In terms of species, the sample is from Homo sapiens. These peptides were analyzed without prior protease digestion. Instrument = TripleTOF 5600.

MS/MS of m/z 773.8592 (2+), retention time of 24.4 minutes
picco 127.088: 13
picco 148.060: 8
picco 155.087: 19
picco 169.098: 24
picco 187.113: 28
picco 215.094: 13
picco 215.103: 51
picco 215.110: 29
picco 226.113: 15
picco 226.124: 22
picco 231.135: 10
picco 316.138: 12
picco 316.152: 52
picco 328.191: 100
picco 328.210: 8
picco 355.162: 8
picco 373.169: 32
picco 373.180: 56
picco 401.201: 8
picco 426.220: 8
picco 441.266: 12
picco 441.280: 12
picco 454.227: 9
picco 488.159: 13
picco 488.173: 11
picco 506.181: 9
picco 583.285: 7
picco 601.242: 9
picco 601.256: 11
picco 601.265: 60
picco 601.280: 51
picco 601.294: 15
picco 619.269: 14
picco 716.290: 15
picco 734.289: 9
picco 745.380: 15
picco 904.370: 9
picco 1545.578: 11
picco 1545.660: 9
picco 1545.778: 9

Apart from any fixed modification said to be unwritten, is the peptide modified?
None.

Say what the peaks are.
148.06  y1+
169.10  int. PA
187.11  a2+
215.10  b2+
316.15  y3+
328.19  b3+
355.16  y4-H2O+
373.17  y4+
441.27  b4+
601.27  y6+
716.29  y7+

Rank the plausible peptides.
DVIITDSSDPMGPAE
How sure: 99%

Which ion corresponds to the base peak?
The signal at m/z 328.191 corresponds to b3+, namely the first 3 residues (DVI), charge 1+.

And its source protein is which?
Spermidine synthase (SRM, P19623), residues 168 to 182.